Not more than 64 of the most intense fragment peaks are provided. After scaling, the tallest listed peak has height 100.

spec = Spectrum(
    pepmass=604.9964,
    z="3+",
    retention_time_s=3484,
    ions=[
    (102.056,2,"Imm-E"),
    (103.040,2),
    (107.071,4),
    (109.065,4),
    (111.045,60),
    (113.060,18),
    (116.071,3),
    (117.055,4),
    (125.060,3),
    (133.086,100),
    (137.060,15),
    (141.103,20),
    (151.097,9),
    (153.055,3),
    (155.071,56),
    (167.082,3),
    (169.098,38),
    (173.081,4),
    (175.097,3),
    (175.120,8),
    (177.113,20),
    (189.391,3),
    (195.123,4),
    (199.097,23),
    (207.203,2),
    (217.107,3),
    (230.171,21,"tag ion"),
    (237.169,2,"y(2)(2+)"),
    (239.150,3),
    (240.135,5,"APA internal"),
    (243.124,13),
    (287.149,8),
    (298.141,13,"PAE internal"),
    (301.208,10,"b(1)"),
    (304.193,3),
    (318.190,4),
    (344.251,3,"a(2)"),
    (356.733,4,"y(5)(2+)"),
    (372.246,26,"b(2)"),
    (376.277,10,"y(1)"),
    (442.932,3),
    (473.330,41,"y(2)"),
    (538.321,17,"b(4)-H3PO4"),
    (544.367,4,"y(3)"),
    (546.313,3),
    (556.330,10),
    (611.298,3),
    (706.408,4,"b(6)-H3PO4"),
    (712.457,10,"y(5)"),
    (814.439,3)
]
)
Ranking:
#1 (tmt)-AAPS(ph)PAPAEPAAPK(tmt) (confident, 99%)
Elemental formula: C73[13C]8H132N17[15N]2O25P
Backbone bonds with an ion: 6 of 13
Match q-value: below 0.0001
Protein: BAG family molecular chaperone regulator 3 (Bag3, Q9JLV1)
Taxon: Mus musculus
Precursor neutral mass: 1811.967 Da
Order not fixed by the main ion series: P3-E9, P10-A11

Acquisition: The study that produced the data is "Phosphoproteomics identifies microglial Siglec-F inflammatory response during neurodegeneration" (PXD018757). The sample was sourced from Mus musculus. Sample conditions: method: TMT labelled, phosphopeptide enrichment, LC-MS/MS. Proteins were proteolysed with trypsin. The fragments were produced by HCD.